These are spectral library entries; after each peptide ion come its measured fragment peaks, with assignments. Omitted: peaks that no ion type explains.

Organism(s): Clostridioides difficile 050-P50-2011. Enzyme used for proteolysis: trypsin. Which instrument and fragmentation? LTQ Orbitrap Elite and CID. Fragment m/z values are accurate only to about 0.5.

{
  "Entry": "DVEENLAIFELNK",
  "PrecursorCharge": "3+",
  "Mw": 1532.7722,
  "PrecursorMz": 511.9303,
  "m_z": [215.1, 261.2, 325.8, 350.8, 374.3, 382.2, 386.2, 417.7, 442.6, 473.4, 474.3, 503.3, 633.4, 650.3, 651.4, 660.5, 700.4, 701.5, 763.4, 764.5, 771.4, 772.4, 834.6, 884.5],
  "int": [12, 8, 32, 8, 11, 27, 64, 10, 34, 9, 13, 47, 9, 100, 53, 72, 53, 13, 66, 18, 67, 27, 9, 13],
  "annotation": ["b2", "y2", "y5^2", "b6^2", "y3", "y6^2", "b7^2", "y7^2", "b8^2", "b4", "y8^2", "y4", "y5-NH3", "y5", "y5 M+1", "y11^2", "b6", "b6 M+1", "y6", "y6 M+1", "b7", "b7 M+1", "y7", "b8"]
}
Certainty: 99%

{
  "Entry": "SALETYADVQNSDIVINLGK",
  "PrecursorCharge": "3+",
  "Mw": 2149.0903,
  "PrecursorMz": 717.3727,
  "m_z": [431.3, 502.3, 544.3, 640.5, 643.5, 644.6, 647.3, 708.2, 743.8, 754.5, 756.6, 804.1, 825.3, 851.5, 871.6, 872.6, 875.4, 950.5, 974.4, 996.6, 1394.8],
  "int": [34, 28, 95, 50, 100, 44, 32, 36, 30, 92, 34, 50, 36, 42, 45, 26, 34, 34, 35, 46, 35],
  "annotation": ["y4", "b5", "y5", "b12^2", "y6", "y6 M+1", "b6-H2O", "y13^2", "y14^2", "b14^2", "y7", "b15^2", "y15^2", "b8", "y8", "y8 M+1", "y16^2", "b9", "b18^2", "y18^2", "b13"]
}
Certainty: 99%

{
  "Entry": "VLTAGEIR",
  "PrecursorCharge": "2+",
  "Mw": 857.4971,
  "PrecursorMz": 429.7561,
  "m_z": [185.2, 213.2, 323.7, 367.3, 385.2, 420.9, 474.3, 543.4, 545.4, 546.2, 646.4, 647.5],
  "int": [9, 10, 2, 4, 4, 100, 8, 5, 4, 1, 37, 7],
  "annotation": ["a2", "b2", "y6^2", "b4-H2O", "b4", "precursor-H2O^2", "y4", "a6", "y5", "y5 M+1", "y6", "y6 M+1"]
}
Certainty: 98%

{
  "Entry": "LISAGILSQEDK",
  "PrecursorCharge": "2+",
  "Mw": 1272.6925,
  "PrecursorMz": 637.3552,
  "m_z": [199.3, 296.3, 367.3, 424.4, 519.3, 537.5, 555.4, 606.2, 607.1, 628.2, 668.6, 719.5, 755.5, 889.7, 890.6, 960.7, 1047.7, 1048.6, 1127.9],
  "int": [8, 7, 8, 7, 10, 14, 10, 41, 10, 61, 13, 52, 7, 40, 22, 15, 100, 31, 8],
  "annotation": ["a2", "b3-H2O", "b4-H2O", "b5-H2O", "y4", "b6-H2O", "b6", "y5", "y5 M+1", "precursor-H2O^2", "b7", "y6", "b8", "y8", "y8 M+1", "y9", "y10", "y10 M+1", "b11"]
}
Certainty: 99%

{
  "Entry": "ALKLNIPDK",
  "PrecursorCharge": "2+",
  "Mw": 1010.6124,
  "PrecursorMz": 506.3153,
  "m_z": [359.3, 360.3, 414.4, 426.3, 427.5, 471.0, 497.2, 586.5, 587.4, 636.6, 653.6, 654.5, 699.5, 700.6, 827.7, 828.6, 865.6, 866.7],
  "int": [27, 7, 100, 19, 6, 25, 42, 25, 7, 8, 23, 5, 49, 14, 18, 8, 9, 6],
  "annotation": ["y3", "y3 M+1", "y7^2", "b4", "b4 M+1", "y8^2", "precursor-H2O^2", "y5", "y5 M+1", "b6-NH3", "b6", "b6 M+1", "y6", "y6 M+1", "y7", "y7 M+1", "b8", "b8 M+1"]
}
Certainty: 99%